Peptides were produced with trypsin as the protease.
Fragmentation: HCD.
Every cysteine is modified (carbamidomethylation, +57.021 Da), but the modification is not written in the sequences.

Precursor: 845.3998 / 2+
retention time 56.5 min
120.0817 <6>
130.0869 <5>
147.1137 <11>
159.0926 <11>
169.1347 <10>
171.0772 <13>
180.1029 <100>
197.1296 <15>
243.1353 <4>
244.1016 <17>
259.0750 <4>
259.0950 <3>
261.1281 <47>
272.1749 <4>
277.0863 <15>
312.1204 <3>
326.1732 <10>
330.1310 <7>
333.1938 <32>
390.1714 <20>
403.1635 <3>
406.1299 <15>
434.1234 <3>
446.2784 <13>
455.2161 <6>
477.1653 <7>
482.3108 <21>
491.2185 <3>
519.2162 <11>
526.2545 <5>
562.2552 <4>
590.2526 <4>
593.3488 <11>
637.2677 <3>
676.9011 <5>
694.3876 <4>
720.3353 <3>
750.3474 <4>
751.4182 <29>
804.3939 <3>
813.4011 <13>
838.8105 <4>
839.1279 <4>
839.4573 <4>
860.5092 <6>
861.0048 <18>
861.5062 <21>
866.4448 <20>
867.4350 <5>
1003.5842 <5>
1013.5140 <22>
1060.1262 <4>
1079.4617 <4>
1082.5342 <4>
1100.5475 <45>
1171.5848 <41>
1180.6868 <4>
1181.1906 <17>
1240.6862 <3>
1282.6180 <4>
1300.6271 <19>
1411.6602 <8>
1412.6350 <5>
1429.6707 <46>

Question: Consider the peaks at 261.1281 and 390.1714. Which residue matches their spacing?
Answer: The interval measures 129.0433 and matches glutamate (E), residue mass 129.0426.

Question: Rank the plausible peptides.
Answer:
- LM[+15.9949]EEASFDGTFLWK, very high, 99%

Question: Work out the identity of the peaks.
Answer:
| m/z | ion |
|---|---|
| 120.08 | Imm-F |
| 130.09 | y1-NH3+ |
| 147.11 | y1+ |
| 159.09 | Imm-W |
| 197.13 | b2-CH4SO+ |
| 259.08 | M[+15.9949]E-H2O internal |
| 259.10 | EE internal |
| 261.13 | b2+ |
| 277.09 | M[+15.9949]E internal |
| 312.12 | EEA-H2O internal |
| 326.17 | b3-CH4SO+ |
| 330.13 | EEA internal |
| 333.19 | y2+ |
| 390.17 | b3+ |
| 406.13 | M[+15.9949]EE internal |
| 446.28 | y3+ |
| 455.22 | b4-CH4SO+ |
| 477.17 | M[+15.9949]EEA internal |
| 491.22 | a4+ |
| 519.22 | b4+ |
| 526.25 | b5-CH4SO+ |
| 562.26 | a5+ |
| 590.25 | b5+ |
| 593.35 | y4+ |
| 751.42 | y6+ |
| 813.40 | precursor-CH4SO++ |
| 866.44 | y7+ |
| 1013.51 | y8+ |
| 1082.53 | y9-H2O+ |
| 1100.55 | y9+ |
| 1171.58 | y10+ |
| 1282.62 | y11-H2O+ |
| 1300.63 | y11+ |
| 1411.66 | y12-H2O+ |
| 1412.64 | y12-NH3+ |
| 1429.67 | y12+ |

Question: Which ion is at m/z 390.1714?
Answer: mz=390.1714; ion=b3+; description=the first 3 residues (LME), charge 1+